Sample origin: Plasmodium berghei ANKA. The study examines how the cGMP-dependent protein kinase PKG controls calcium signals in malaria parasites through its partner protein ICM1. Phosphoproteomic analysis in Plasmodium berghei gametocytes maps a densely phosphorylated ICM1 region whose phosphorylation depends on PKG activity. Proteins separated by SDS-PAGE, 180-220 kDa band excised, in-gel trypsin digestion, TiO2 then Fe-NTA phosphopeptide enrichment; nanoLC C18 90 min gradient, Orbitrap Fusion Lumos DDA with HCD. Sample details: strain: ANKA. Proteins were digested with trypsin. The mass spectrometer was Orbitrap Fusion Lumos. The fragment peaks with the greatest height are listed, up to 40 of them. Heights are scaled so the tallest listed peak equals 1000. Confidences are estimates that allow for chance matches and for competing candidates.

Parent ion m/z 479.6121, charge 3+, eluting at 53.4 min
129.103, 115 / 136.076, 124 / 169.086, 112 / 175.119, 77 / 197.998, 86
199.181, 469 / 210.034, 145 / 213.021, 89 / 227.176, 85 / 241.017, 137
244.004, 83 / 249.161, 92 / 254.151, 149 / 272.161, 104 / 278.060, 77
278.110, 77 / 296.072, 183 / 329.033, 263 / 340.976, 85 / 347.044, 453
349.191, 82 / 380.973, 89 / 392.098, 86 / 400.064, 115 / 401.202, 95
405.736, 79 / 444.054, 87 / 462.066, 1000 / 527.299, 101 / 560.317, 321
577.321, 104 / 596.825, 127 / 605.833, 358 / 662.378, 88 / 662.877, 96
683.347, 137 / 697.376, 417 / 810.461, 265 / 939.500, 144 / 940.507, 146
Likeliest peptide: ILGTLELHTNGLR
P(correct): 99%
Other contenders: none in contention
Elemental formula: C63H109N19O19 | Calculated monoisotopic mass: 1435.8147 Da | Precursor mass error: -0.2 ppm | Cleavages seen: 8 of 12 | Source protein: FACT complex subunit (PBANKA_1232200, A0A509ANT9) | Protein positions: 743-755
Peak labels: a2 at 199.181, y6 at 697.376, y11++ at 605.833, y5 at 560.317, y7 at 810.461, int LGT-H2O at 254.151, y8 isotope at 940.507, y8 at 939.500, y11-H2O++ at 596.825, int LGT at 272.161, y10++ at 577.321, y12++ isotope at 662.877, int GTLE at 401.202, y12++ at 662.378, b2 at 227.176, y6++ at 349.191, y7++ at 405.736, y1 at 175.119